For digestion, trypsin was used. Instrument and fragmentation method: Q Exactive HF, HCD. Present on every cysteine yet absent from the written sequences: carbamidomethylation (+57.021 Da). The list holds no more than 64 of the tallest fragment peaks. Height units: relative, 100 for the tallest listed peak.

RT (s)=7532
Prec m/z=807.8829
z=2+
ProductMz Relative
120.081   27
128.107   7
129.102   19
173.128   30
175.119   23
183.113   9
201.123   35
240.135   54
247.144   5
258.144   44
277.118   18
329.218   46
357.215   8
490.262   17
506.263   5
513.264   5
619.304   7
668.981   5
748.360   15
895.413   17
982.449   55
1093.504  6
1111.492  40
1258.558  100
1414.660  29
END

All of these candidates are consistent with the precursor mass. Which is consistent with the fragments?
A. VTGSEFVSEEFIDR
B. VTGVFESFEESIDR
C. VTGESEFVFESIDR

Selected: B, VTGVFESFEESIDR. Matching the b and y ions to the spectrum gives 5 for A, 11 for B and 6 for C.

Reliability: 0.99
Assigned peaks: y10 1258.558, y8 982.449, b3-H2O 240.135, a4 329.218, b3 258.144, y9 1111.492, b2 201.123, a2 173.128, y12 1414.660, immonium F 120.081, y1 175.119, int. FE 277.118, y4 490.262, y7 895.413, b2-H2O 183.113, b4 357.215, y5 619.304, int. VF 247.144